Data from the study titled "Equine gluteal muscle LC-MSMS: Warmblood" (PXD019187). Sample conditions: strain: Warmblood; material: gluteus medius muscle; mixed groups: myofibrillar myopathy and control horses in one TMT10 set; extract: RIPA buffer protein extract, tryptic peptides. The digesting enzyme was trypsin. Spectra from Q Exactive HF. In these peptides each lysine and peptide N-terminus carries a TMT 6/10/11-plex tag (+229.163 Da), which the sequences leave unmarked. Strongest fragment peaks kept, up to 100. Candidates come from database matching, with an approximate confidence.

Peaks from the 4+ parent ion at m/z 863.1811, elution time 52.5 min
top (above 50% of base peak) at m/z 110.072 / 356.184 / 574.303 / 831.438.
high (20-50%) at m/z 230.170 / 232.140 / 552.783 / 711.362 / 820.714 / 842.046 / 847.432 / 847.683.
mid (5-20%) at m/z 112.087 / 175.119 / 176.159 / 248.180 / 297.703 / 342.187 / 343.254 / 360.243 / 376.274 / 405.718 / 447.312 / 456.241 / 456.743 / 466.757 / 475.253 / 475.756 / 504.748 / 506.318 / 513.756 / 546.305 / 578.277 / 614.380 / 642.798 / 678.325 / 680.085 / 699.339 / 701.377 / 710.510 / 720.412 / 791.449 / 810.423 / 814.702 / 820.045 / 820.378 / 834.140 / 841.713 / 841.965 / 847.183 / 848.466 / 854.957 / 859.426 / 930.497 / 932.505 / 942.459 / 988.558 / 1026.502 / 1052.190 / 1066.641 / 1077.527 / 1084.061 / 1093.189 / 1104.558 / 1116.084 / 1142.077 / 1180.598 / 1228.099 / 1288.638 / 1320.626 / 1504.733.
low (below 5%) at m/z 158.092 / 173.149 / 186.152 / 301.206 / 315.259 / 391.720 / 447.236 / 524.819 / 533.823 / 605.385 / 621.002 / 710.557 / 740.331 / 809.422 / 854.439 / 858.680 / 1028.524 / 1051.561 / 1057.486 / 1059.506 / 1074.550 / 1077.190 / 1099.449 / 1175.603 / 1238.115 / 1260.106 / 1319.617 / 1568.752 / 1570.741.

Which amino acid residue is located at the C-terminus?
Arginine, R.

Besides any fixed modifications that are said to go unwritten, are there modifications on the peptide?
Reportable modification: yes; oxidation on M15.

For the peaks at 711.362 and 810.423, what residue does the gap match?
Subtraction gives 99.061, which matches the residue mass of valine (V) (99.068).

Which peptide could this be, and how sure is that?
ASGEHVTDEELESLM[Oxidation]KDGDKNNDGR
Posterior probability: 0.99

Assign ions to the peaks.
immonium H (110.07); immonium R-NH3 (112.09); y1-NH3 (158.09); y1 (175.12); whole tag (230.17); y2 (232.14); b1 (301.21); b5^2+ (356.18); a2 (360.24); b6^2+ (405.72); b7-H2O^2+ (447.24); b7^2+ (456.24); b7^2+ isotope (456.74); y6^2+ (466.76); b8-H2O^2+ (504.75); b8^2+ (513.76); a4 (546.31); y8^2+ (552.78); b4 (574.30); b9^2+ (578.28); b10^2+ (642.80); b11^2+ (699.34); internal DKNN (701.38); b5 (711.36); b6 (810.42); prec-CH4SO^4+ (847.18); prec-CH4SO^4+ isotope (847.43); prec-CH4SO^4+ 2nd isotope (847.68); prec-H2O^4+ (858.68); y6 (932.51); b8 (1026.50); y15-H2O^2+ (1074.55); y8 (1104.56)

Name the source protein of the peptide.
Acyl-coenzyme A thioesterase 8 (ACOT8, A0A9L0TSG8), residues 382 to 406; the same sequence is also encoded elsewhere (other genes: 1).

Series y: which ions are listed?
y1, y2, y6 and y8.

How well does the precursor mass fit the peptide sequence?
From the calculated m/z, 863.1819, an error of -0.9 ppm follows.

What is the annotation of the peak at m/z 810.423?
Peak m/z 810.423 -> b6: the first 6 residues (ASGEHV), charge 1+.